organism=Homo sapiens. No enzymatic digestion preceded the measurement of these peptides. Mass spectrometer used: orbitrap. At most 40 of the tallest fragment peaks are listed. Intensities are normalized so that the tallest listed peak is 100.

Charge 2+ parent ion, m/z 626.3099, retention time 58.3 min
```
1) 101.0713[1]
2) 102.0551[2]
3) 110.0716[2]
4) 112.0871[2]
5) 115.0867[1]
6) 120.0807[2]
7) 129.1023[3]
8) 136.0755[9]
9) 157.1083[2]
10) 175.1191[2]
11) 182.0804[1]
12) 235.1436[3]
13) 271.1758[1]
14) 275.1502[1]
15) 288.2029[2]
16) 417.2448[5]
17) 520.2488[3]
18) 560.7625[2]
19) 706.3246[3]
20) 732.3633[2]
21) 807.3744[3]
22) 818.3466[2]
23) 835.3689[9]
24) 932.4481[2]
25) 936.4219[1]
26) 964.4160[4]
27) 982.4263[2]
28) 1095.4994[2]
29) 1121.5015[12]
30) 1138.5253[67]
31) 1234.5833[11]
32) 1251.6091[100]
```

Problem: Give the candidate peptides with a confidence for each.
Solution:
1) RYAEWEERI | 99%

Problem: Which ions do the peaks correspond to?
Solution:
- imm(E), 102.0551
- imm(R-NH3), 112.0871
- imm(Y), 136.0755
- y2-NH3, 271.1758
- y2, 288.2029
- y3, 417.2448
- b4, 520.2488
- b8 2+, 560.7625
- b5, 706.3246
- y5, 732.3633
- a6, 807.3744
- b6-NH3, 818.3466
- b6, 835.3689
- y7, 932.4481
- a7, 936.4219
- b7, 964.4160
- y8, 1095.4994
- prec, 1251.6091

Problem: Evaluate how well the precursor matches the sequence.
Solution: With a calculated m/z of 626.3095, the error comes to +0.7 ppm.

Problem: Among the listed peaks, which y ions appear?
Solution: y2, y3, y5, y7 and y8.

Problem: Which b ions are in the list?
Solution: b4, b5, b6, b7 and b8.